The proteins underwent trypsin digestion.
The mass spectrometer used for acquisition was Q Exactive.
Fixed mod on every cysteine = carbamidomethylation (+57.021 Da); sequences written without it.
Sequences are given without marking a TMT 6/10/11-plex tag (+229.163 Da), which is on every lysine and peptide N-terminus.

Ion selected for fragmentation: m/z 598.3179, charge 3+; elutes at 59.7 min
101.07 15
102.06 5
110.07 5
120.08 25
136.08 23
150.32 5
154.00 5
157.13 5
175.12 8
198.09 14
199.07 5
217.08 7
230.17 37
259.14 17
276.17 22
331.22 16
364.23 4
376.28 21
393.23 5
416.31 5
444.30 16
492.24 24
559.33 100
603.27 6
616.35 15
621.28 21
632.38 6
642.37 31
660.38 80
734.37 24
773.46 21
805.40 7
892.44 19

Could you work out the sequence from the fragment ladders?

The precursor is at m/z 598.3179, its charge is 3+, and its neutral mass is 1791.932 Da.

y ladder from the C-terminus, baseline water + proton = 19.018:
y1 175.12: +156.10 = R
y2 276.17: +101.05 = T
y4 492.24: +216.07 = maybe D + T, or E + S; order not shown
y5 621.28: +129.04 = E
y6 734.37: +113.09 = L/I
y7 805.40: +71.03 = A
y8 892.44: +87.04 = S
Interval from the last y ion to the full peptide (MH+): 900.50 = an open gap

Starting from a proton (1.007), the b series reads from the N-terminus:
b1 331.22: +330.21 = T with the terminal +229.16
b2 444.30: +113.08 = L/I
b3 559.33: +115.03 = D
b4 660.38: +101.05 = T
b5 773.46: +113.08 = L/I

From b 773.46, y 892.44 and the neutral mass: 128.05 = Q

So far the sequence reads TLDTLQSALE[216.07 Da]TR, with masses in place of the unread parts. I and L are not distinguished.

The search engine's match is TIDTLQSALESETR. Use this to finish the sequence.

- SE: calculated 216.075, observed 216.07
The whole peptide comes to 1791.942 Da, against 1791.932 measured.

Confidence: 99%
What each peak is: imm. Q at 101.07, imm. E at 102.06, y1 at 175.12, DT-H2O internal at 199.07, DT internal at 217.08, intact tag at 230.17, y2-NH3 at 259.14, y2 at 276.17, b1 at 331.22, a2 at 416.31, b2 at 444.30, y4 at 492.24, b3 at 559.33, y5-H2O at 603.27, y5 at 621.28, a4 at 632.38, b4-H2O at 642.37, b4 at 660.38, y6 at 734.37, b5 at 773.46, y7 at 805.40, y8 at 892.44